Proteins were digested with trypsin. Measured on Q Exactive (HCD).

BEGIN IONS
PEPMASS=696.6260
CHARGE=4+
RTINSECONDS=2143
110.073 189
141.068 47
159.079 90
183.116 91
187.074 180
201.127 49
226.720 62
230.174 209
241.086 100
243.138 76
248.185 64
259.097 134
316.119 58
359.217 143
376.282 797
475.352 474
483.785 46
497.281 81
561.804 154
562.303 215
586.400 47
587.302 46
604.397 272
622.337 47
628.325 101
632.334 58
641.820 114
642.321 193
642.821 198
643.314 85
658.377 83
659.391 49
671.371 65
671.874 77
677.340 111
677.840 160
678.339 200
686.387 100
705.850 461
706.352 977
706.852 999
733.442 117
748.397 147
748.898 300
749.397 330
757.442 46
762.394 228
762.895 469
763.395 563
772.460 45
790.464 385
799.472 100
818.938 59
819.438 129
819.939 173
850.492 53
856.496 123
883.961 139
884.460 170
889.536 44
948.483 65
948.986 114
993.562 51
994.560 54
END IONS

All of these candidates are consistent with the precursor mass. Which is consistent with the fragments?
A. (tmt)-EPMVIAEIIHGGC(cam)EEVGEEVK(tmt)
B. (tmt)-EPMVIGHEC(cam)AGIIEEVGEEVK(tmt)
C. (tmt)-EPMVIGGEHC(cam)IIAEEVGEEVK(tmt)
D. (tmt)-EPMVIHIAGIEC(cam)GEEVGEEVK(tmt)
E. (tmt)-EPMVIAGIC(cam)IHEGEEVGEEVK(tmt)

Answer: B
b and y ions matched in the spectrum: 11 for A, 18 for B, 13 for C, 11 for D and 11 for E.

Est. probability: 0.99
Fragment assignments: 110.073 is Imm-H, 230.174 is tag ion, 316.119 is internal GEE, 359.217 is b1, 376.282 is y1, 475.352 is y2, 497.281 is b7^2, 561.804 is b8^2, 562.303 is b8^2 iso1, 604.397 is y3, 641.820 is b9^2, 677.340 is b10^2, 677.840 is b10^2 iso1, 678.339 is b10^2 iso2, 686.387 is b4, 705.850 is b11^2, 733.442 is y4, 762.394 is b12^2, 772.460 is y5-18, 790.464 is y5, 799.472 is b5, 818.938 is b13^2, 856.496 is b6, 889.536 is y6, 993.562 is b7, 994.560 is b7 iso1